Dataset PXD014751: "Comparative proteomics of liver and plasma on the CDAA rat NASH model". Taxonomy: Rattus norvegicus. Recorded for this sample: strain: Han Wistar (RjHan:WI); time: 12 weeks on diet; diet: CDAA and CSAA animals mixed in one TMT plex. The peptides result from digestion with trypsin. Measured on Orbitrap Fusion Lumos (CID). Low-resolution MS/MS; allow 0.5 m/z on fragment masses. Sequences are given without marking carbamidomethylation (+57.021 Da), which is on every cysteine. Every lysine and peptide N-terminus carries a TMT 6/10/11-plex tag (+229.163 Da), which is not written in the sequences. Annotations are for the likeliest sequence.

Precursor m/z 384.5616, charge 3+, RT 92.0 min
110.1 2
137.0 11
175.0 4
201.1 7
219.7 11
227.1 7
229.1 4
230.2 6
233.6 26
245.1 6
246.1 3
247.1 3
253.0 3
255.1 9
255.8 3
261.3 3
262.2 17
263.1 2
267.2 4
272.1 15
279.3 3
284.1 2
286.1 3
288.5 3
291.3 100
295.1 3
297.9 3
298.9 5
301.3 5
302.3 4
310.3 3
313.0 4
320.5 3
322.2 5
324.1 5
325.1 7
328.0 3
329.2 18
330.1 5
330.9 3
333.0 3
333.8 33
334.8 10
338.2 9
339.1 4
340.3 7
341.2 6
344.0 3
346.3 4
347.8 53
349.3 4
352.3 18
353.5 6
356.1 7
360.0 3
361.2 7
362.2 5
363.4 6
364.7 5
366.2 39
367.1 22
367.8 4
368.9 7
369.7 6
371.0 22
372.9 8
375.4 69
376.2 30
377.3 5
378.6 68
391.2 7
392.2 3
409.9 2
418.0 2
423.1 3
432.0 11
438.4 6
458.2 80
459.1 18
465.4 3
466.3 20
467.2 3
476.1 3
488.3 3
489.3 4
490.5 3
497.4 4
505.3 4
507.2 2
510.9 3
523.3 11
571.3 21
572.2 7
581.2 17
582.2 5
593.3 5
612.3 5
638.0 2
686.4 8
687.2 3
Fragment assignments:
* 272.1 = y2
* 458.2 = y4
* 571.3 = y5
* 686.4 = y6
* 329.2 = b1
* 466.3 = b2
* 233.6 = b2^2+
* 581.2 = b3
* 291.3 = b3^2+
* 347.8 = b4^2+
* 255.1 = y2-NH3
* 432.0 = b6-H2O^2+
* 378.6 = prec-H2O^3+
* 110.1 = H immonium
* 459.1 = y4 iso1
* 467.2 = b2 iso1
* 572.2 = y5 iso1
* 582.2 = b3 iso1
* 687.2 = y6 iso1
First choice: VHDLSVPR (99%)
PTMs: only the fixed ones
Calculated mass: 1150.6661 Da
Precursor error: -2.8 ppm
Intensity explained: 45%
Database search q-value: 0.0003
From protein: Mitochondrial carnitine/acylcarnitine carrier protein (Slc25a20, P97521)
Position in protein: 204-211
Species: Rattus norvegicus
Neutral mass: 1150.663 Da